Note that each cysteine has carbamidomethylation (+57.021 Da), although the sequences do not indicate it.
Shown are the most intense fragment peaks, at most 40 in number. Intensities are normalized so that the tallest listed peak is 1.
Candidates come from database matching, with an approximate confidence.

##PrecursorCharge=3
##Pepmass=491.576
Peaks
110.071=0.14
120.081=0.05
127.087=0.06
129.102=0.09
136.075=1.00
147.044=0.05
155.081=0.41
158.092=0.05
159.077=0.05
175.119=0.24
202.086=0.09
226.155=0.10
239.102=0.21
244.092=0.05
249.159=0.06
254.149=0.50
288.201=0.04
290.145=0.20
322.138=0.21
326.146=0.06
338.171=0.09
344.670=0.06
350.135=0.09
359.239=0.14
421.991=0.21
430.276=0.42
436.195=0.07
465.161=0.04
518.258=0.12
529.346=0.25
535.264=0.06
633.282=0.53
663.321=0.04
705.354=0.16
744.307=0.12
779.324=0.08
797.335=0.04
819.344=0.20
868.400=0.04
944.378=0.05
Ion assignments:
m/z 110.071: immonium H
m/z 158.092: y1-NH3
m/z 175.119: y1
m/z 288.201: y2
m/z 326.146: b3
m/z 359.239: y3
m/z 430.276: y4
m/z 465.161: internal-TESM[Oxidation]
m/z 529.346: y5
m/z 779.324: b8-H2O
m/z 797.335: b8
m/z 944.378: b9
Peptide call: TSHPGTESM[Oxidation]VAALR [confident, 99%]
Modified residues: oxidation on M9
Molecular formula: C60H101N19O22S
Monoisotopic mass: 1471.7089 Da
Bonds covered: 7 of 13
Measured neutral mass: 1471.706 Da
Termini: one end was not made by the enzyme
Order taken from the database: T1-H3, P4-S8

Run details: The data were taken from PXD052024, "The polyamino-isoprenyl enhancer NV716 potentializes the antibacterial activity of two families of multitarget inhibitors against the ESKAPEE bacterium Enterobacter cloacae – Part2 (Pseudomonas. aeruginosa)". The sample material stems from Pseudomonas aeruginosa BWHPSA046. Peptides were produced with trypsin as the protease. Instrument: Q Exactive Plus. The peak lists were processed by MaxQuant, which moves fragments of known charge to their 1+ m/z.